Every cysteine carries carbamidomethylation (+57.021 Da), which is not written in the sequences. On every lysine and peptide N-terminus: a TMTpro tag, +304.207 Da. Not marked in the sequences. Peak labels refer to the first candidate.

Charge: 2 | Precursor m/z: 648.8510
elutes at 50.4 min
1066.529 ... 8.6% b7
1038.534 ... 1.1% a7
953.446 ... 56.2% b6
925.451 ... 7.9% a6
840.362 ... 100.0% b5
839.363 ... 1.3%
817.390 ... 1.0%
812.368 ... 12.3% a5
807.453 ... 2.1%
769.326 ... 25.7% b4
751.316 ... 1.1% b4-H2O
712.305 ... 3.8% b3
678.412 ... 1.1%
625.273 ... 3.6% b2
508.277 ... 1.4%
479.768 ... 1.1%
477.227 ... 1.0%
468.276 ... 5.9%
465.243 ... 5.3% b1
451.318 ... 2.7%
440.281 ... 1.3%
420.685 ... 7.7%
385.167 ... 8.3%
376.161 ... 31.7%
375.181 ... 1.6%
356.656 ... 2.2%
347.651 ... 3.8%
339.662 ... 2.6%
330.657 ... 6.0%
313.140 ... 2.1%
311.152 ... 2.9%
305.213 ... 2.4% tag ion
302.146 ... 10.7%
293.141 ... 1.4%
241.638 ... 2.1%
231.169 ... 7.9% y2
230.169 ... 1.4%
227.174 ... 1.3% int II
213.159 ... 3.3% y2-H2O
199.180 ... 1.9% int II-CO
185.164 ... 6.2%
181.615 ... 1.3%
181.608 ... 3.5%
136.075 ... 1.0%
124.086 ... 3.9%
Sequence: CCSGAIIVL (confident, 99%)
PTMs: only the fixed ones | Formula: C49[13C]7H98N12[15N]2O16S2 | Protein: Pyruvate kinase PKM (PKM, P14618) | Taxon: Homo sapiens | Precursor neutral mass: 1295.687 Da | Peptide ends: one end was not made by the enzyme | Stretches of unproven order: V8-L9

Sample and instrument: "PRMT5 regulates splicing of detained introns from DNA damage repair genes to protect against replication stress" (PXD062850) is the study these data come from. Organism of origin: Homo sapiens. Sample details: material: Merkel cell carcinoma cells. The peptides result from digestion with trypsin. Peptides were fragmented with HCD and the spectra were recorded on Orbitrap Eclipse.